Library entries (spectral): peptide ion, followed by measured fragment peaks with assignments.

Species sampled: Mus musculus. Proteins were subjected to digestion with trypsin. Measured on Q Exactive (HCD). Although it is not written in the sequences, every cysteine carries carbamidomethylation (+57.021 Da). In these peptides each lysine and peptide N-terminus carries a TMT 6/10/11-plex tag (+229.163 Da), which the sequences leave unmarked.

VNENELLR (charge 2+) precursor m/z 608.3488
102.055 95 imm. E
110.072 134
112.087 75 imm. R-17
115.087 49
116.071 122
136.076 60
156.113 108
158.093 240 y1-17
175.119 849 y1
176.160 84
186.153 67
188.160 103
226.082 53 int(NE-18)
230.170 999 intact tag
244.093 99 int(NE)
271.177 102 y2-17
288.203 78 y2
301.244 203 a1
329.239 211 b1
357.177 53 int(NEL)
376.276 188
401.288 185 y3
443.282 162 b2
544.331 101 a3
572.325 179 b3
599.836 54 precursor-17(2+)
644.374 127 y5
686.367 187 b4
729.399 74
787.415 149 a5
815.410 542 b5
870.432 50 y7-17
887.458 156 y7
928.495 199 b6
986.527 85
1040.539 58
1041.539 83
1043.544 70
1057.560 88
1058.564 331
Certainty: almost certain

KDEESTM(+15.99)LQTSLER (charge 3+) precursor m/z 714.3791
158.093 83 y1-17
175.119 542 y1
230.171 441 intact tag
280.221 105
315.739 175
351.732 940 b2(2+)
402.256 110
416.253 277 b3(2+)
466.777 224
480.775 264 b4(2+)
502.797 82
504.278 105 y4
510.293 104
524.290 133 b5(2+)
545.331 90
560.817 200
565.809 179 b6-18(2+)
574.814 192 b6(2+)
605.325 148 y5
607.325 89
616.333 325
648.834 80
672.877 110
673.376 119
687.041 79
687.375 142
693.044 545 precursor-64(3+)
693.379 999 precursor-64(3+) M+1
733.383 109 y6
736.905 90
737.405 129
846.470 105 y7
903.491 144
929.507 110 y8-64
952.500 129
960.500 152
961.002 268
1117.590 98 y10-64
1375.677 82 y12-64
1376.671 83 y12-64 M+1
Certainty: almost certain